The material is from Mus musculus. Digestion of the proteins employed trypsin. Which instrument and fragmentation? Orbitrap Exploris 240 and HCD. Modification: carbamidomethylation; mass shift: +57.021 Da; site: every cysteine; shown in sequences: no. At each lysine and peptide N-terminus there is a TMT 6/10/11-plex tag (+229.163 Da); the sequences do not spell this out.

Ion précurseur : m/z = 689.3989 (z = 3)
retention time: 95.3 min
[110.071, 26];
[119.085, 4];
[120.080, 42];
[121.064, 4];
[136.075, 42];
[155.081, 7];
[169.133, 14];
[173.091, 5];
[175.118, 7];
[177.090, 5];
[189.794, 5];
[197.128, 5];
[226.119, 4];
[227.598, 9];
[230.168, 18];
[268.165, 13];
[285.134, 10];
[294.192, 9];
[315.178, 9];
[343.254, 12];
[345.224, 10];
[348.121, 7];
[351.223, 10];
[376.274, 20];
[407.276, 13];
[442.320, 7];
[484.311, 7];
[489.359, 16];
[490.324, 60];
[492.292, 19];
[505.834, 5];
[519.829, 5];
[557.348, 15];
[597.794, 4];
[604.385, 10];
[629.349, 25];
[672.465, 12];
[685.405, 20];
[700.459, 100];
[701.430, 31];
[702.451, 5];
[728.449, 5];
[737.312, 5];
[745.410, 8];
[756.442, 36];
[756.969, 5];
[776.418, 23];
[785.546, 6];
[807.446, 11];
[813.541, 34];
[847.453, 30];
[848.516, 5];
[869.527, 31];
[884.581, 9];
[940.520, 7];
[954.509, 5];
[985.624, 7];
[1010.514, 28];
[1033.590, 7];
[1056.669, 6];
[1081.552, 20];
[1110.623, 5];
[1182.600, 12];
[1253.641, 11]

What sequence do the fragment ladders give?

Precursor neutral mass is 2065.175 Da (m/z 689.3989, charge state 3+).

Start at 19.018 (water plus a proton) and follow the y series from the C-terminus:
y1 175.118: +156.100 = R
y3 345.224: +170.106 = possibly A + V, or G + L/I (order not shown)
y4 492.292: +147.068 = F
y5 629.349: +137.057 = H
y6 776.418: +147.069 = F
y7 847.453: +71.035 = A
y8 1010.514: +163.061 = Y
y9 1081.552: +71.038 = A
y10 1182.600: +101.048 = T
y11 1253.641: +71.041 = A
End of the y ladder to MH+: 812.54 = residues not identified by this step

b ladder (N-terminus first), start = proton (1.007):
b1 343.254: +342.247 = L/I with the terminal +229.16
b2 490.324: +147.070 = F
b4 700.459: +210.135 = possibly L/I + P (order not shown)
b5 813.541: +113.082 = L/I
b6 884.581: +71.040 = A
b7 985.624: +101.043 = T
b8 1056.669: +71.045 = A

Combined: LF[210.135 Da]LATAYAFHF[170.106 Da]R. These steps give only the mass of each gap. L stands for leucine or isoleucine, which have the same mass.

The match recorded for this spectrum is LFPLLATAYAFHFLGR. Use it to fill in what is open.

210.135: PL, 210.137 by calculation
170.106: LG, 170.106 by calculation
Calculated mass 2065.172 Da; observed 2065.175 Da.

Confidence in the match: almost certain, 99%
Ion assignments:
  110.071 H immonium
  120.080 F immonium
  136.075 Y immonium
  155.081 internal AT-H2O
  173.091 internal AT
  175.118 y1
  230.168 whole tag
  285.134 internal FH
  315.178 y5++
  343.254 b1
  345.224 y3
  490.324 b2
  492.292 y4
  629.349 y5
  672.465 a4
  700.459 b4
  776.418 y6
  785.546 a5
  813.541 b5
  847.453 y7
  884.581 b6
  985.624 b7
  1010.514 y8
  1033.590 p++
  1056.669 b8
  1081.552 y9
  1182.600 y10
  1253.641 y11